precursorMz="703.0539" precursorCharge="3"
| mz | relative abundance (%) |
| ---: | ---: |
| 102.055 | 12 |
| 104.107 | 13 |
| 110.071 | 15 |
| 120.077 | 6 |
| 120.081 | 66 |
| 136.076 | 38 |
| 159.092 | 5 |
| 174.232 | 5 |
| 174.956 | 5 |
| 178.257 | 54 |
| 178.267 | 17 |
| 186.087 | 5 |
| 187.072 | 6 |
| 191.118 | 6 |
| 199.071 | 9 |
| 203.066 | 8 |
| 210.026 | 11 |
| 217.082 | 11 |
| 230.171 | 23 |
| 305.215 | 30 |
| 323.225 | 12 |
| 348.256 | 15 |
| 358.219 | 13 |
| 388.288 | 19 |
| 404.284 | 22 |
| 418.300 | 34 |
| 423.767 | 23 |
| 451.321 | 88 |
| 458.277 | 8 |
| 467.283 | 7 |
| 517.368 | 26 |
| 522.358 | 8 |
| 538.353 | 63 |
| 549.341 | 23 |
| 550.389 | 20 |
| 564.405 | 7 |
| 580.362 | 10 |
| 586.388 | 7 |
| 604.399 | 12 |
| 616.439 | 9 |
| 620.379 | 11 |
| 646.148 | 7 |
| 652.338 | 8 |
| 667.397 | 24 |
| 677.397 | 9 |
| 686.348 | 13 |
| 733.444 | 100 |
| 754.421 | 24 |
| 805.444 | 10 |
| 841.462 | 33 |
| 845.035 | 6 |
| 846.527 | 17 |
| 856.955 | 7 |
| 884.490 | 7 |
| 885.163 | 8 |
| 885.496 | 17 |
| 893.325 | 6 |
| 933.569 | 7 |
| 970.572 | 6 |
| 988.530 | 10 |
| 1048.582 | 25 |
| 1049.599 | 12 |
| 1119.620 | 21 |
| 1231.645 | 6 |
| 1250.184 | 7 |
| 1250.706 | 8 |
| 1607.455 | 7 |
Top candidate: [TMTpro]-VISELSDAFSSQ[Deamidated]SK[TMTpro]
Estimated confidence: 99%
Mods: a TMTpro tag on the N-terminus, deamidation on Q12 and a TMTpro tag on K14 | Error: +2.7 ppm | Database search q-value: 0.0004 | From protein: Sorbin and SH3 domain containing 1 (Sorbs1, A0A5F8MPJ2) | Residues: 1002-1015 | Precursor neutral mass: 2106.140 Da
What each peak is: 451.321 is y1 | 538.353 is y2 | 667.397 is y3 | 754.421 is y4 | 841.462 is y5 | 988.530 is y6 | 404.284 is b1 | 517.368 is b2 | 604.399 is b3 | 733.444 is b4 | 846.527 is b5 | 1048.582 is b7 | 1119.620 is b8 | 586.388 is b3-H2O | 187.072 is internal-DA | 199.071 is internal-SE-H2O | 203.066 is internal-SD | 217.082 is internal-SE | 102.055 is imm(E) | 120.081 is imm(F) | 305.215 is intact tag

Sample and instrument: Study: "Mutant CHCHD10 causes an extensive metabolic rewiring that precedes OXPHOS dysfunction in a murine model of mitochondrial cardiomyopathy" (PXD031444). Biological source: Mus musculus. The sample: material: heart. Digested with trypsin. Instrument: Orbitrap Fusion Lumos; fragmentation: HCD.